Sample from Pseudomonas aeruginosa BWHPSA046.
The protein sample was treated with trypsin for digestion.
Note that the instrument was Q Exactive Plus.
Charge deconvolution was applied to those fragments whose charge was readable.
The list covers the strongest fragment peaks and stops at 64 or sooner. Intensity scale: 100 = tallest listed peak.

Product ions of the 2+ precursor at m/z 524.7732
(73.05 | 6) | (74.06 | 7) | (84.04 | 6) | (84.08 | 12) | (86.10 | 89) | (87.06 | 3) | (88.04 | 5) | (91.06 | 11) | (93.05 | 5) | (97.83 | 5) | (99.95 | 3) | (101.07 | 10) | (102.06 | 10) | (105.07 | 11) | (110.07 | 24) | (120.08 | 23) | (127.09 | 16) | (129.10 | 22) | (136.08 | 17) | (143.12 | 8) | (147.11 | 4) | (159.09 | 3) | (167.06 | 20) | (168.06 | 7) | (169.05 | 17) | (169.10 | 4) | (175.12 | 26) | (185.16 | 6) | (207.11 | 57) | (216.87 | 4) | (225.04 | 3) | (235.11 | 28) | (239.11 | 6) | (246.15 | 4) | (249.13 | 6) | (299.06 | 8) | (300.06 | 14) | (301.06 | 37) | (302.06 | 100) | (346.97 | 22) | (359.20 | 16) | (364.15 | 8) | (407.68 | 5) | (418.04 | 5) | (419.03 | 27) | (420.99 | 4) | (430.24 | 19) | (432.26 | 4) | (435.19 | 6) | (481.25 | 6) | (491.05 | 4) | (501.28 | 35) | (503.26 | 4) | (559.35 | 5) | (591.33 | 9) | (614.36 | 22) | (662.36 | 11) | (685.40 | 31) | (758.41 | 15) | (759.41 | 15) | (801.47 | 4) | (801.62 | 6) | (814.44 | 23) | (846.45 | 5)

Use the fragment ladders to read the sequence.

Precursor (2+) at m/z 524.7732: neutral mass 1047.532 Da.

Stepping through the y ions from the C-terminus, beginning from water plus a proton (19.018):
y1 175.12: +156.10 = R
y3 359.20: +184.08 = a gap that may be P + S (this step gives no order)
y4 430.24: +71.04 = A
y5 501.28: +71.04 = A
y6 614.36: +113.08 = L/I
y7 685.40: +71.04 = A
y8 814.44: +129.04 = E
The last y ion falls 234.10 short of MH+, which corresponds to a gap that may be A + Y, or F + S, or H + P (this step gives no order)

The b series goes from the N-terminus, and its starting value is a proton (1.007):
b2 235.11: +234.10 = a gap that may be A + Y, or F + S, or H + P (this step gives no order)
b3 364.15: +129.04 = E
b4 435.19: +71.04 = A

Sequence with mass gaps: (234.10 Da)EALAA(184.08 Da)R. Any L could be I.

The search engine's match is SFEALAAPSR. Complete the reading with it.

The gap of 234.10 is SF, calculated 234.100.
The gap of 184.08 is PS, calculated 184.085.
Its calculated mass is 1047.535 Da, and the precursor gives 1047.532.

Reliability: 99%
Peaks accounted for: Imm-E-H2O = 84.04; Imm-L/I = 86.10; Imm-E = 102.06; Imm-F = 120.08; AP internal = 169.10; y1 = 175.12; a2 = 207.11; b2 = 235.11; y3 = 359.20; b3 = 364.15; y4 = 430.24; b4 = 435.19; y9++ = 481.25; y5 = 501.28; y6 = 614.36; y7 = 685.40; y8 = 814.44